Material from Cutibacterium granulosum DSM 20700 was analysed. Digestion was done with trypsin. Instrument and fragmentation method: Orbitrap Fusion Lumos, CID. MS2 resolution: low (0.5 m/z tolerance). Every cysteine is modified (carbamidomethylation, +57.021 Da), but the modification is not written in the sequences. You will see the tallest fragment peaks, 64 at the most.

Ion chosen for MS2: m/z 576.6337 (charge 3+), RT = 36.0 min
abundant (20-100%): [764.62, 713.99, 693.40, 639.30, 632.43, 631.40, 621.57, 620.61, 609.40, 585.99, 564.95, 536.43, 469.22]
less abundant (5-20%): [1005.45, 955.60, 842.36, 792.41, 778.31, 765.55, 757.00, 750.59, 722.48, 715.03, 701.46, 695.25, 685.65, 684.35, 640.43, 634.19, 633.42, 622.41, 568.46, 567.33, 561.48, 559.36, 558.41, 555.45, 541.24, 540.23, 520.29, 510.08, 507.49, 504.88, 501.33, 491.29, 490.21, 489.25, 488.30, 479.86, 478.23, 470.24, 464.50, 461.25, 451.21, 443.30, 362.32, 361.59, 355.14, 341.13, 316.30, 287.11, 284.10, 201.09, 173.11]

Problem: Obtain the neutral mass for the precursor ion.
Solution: First m/z − 1.00728, then × 3: 1726.879 Da.

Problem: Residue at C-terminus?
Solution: Arginine, i.e. R.

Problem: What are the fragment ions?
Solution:
y8 2+: 479.86
y9 2+: 536.43
y10 2+: 585.99
y11 2+: 621.57
y12 2+: 685.65
y13 2+: 713.99
y14 2+: 764.62
y14 3+: 510.08
b2: 201.09
b6: 558.41
b10: 955.60
b3-H2O: 284.10
b4-H2O: 341.13
b6-H2O: 540.23
b7-H2O: 639.30
a2: 173.11
b5-H2O or b10-H2O 2+: 469.22
b10 2+ or y4-H2O: 478.23
b7-H2O isotope: 640.43

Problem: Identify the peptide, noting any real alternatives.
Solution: EATGQAVLNANYIAHR
Conf.: high, 99%
Next best: none close

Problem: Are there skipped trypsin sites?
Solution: None.

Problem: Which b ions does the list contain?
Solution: b2, b6 and b10.

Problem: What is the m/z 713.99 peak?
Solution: Ion y13 2+ is the peak at m/z 713.99: the last 13 residues (GQAVLNANYIAHR), charge 2+.